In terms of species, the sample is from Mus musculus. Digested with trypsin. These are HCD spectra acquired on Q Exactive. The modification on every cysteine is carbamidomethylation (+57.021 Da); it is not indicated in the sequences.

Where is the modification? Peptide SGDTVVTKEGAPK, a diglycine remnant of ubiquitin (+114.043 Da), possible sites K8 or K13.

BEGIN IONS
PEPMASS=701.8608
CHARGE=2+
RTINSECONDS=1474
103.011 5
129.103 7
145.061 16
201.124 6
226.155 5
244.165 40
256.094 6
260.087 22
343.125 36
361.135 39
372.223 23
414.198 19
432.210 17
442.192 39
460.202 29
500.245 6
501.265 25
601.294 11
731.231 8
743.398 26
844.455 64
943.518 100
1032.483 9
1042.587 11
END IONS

Modification at K8 explains y(2) at 244.165, y(4) at 372.223 and y(5) at 501.265; modification at K13 does not. The modification is located at K8, i.e. SGDTVVTK[GG]EGAPK.

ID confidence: very high, 99%
Peaks accounted for: 129.10 (y(1)-H2O) | 145.06 (b(2)) | 201.12 (int(TV)) | 226.16 (y(2)-H2O) | 244.17 (y(2)) | 260.09 (b(3)) | 343.13 (b(4)-H2O) | 361.14 (b(4)) | 372.22 (y(4)) | 432.21 (a(5)) | 442.19 (b(5)-H2O) | 460.20 (b(5)) | 500.25 (int(K[GG]EGA)) | 501.27 (y(5)) | 743.40 (y(6)) | 844.46 (y(7)) | 943.52 (y(8)) | 1042.59 (y(9))